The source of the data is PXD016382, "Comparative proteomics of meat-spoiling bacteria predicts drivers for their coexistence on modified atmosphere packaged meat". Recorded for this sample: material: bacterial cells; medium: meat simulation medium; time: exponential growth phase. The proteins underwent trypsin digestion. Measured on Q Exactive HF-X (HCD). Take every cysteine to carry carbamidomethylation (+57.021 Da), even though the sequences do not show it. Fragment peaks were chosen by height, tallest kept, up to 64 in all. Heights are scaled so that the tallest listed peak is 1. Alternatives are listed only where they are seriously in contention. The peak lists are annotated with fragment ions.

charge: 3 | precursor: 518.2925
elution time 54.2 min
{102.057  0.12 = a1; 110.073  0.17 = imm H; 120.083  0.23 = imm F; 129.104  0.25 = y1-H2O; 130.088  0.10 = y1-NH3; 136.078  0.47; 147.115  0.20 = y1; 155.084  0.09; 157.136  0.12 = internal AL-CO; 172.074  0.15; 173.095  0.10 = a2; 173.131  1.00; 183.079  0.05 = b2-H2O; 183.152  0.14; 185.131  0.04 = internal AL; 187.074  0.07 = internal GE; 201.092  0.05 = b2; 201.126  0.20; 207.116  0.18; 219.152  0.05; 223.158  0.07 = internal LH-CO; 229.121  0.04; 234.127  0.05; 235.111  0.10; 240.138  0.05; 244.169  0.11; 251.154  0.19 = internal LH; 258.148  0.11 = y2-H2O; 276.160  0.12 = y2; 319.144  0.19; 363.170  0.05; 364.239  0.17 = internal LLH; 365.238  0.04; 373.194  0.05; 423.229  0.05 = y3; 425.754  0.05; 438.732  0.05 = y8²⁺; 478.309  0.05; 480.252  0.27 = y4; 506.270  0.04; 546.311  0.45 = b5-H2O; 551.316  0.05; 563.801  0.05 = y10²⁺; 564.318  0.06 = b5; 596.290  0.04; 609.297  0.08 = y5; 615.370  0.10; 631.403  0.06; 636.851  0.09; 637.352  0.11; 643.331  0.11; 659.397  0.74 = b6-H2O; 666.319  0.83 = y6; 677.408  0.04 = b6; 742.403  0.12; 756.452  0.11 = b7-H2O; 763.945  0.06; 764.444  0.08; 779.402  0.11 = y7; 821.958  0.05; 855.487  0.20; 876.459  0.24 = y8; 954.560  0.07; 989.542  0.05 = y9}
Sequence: EALLHLPIGEGFEK
P(correct): 99%
Modified residues: none
Molecular formula: C72H113N17O21
Explained intensity: 56%
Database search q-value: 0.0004
Order not shown by the fragments: E1-A2